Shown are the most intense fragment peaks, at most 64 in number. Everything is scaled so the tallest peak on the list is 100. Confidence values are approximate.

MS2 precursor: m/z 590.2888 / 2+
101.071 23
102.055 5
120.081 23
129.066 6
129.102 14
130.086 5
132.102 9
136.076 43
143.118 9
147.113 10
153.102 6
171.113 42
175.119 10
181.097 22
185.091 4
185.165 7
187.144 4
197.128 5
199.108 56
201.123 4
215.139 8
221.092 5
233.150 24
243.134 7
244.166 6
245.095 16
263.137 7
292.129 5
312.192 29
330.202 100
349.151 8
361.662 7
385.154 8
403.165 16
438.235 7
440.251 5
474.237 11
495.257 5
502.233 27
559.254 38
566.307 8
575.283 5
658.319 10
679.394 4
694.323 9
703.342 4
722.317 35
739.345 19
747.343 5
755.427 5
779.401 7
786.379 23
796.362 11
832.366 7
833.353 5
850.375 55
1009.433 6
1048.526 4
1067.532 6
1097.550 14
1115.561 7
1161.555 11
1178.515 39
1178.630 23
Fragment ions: 101.071 imm. Q, 132.102 y1, 136.076 imm. Y, 143.118 AV-CO internal, 171.113 AV internal, 181.097 b2-CH4SO, 185.091 PS internal, 199.108 PT internal, 215.139 y2-H2O, 221.092 GY internal, 233.150 y2, 245.095 b2, 292.129 YQ internal, 312.192 y3-H2O, 330.202 y3, 349.151 GYQ internal, 385.154 b4-H2O, 403.165 b4, 438.235 b5-CH4SO, 440.251 y4-H2O, 474.237 a5, 495.257 b6-CH4SO, 502.233 b5, 559.254 b6, 575.283 PSAVGY internal, 658.319 b7-CH4SO, 694.323 a7, 722.317 b7, 786.379 b8-CH4SO, 832.366 b8-H2O, 833.353 b8-NH3, 850.375 b8
ID: M(ox)PSAVGYQPTL
Probability: 95%
Lower-ranked matches: n/a
PTMs: oxidation on M1
Formula: C52H82N12O17S
Calculated mass: 1178.5642 Da
Precursor error: -0.9 ppm
Observed mass: 1178.563 Da
Cleavage: one end was not made by the enzyme
Stretches of unproven order: M1-P2, S3-A4

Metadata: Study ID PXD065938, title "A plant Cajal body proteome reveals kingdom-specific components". The sample derives from Nicotiana benthamiana. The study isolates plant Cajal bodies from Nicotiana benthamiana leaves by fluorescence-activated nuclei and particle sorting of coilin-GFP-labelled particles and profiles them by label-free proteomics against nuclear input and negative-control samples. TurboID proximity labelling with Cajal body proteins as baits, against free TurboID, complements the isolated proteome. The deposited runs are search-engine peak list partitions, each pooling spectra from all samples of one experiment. Experimental condition: material: leaf nuclear fractions and isolated Cajal bodies; extract: fluorescence-activated sorted nuclei and particles, crosslink reversed; method: label-free, Orbitrap Exploris 480, top20 HCD; pooled peak list. Protease used: trypsin. Fragments with a clear isotope pattern were recalculated as singly charged ions.